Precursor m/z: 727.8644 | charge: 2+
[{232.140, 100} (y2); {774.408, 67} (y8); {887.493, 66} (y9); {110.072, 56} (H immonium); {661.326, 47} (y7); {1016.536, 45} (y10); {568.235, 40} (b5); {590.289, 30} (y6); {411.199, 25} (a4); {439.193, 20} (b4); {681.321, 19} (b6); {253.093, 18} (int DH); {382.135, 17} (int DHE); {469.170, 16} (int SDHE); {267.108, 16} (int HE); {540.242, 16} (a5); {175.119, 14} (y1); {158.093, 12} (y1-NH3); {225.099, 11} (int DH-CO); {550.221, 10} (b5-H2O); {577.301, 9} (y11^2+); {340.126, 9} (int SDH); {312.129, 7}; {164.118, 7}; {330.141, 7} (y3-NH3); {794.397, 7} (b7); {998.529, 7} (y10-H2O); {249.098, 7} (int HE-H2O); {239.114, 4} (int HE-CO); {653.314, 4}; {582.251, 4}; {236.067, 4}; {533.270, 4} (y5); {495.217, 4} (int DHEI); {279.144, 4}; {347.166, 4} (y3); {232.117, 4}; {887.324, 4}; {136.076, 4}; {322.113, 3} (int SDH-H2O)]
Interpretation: VSDHEILAGSVDGR [secure, 99%]
Modified residues: none
Explained intensity: 95%
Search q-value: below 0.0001
Precursor neutral mass: 1453.714 Da

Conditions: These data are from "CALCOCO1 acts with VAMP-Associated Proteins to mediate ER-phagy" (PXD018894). Sample origin: Homo sapiens. Experimental condition: strain: Flp-In T-REx HEK293; material: cell lysate; genotype: stable expression of EGFP-CALCOCO1; treatment: bait: EGFP-CALCOCO1; extract: GFP immunoprecipitate. Protease used: trypsin. Fragmentation was carried out by HCD, with Q Exactive as the instrument.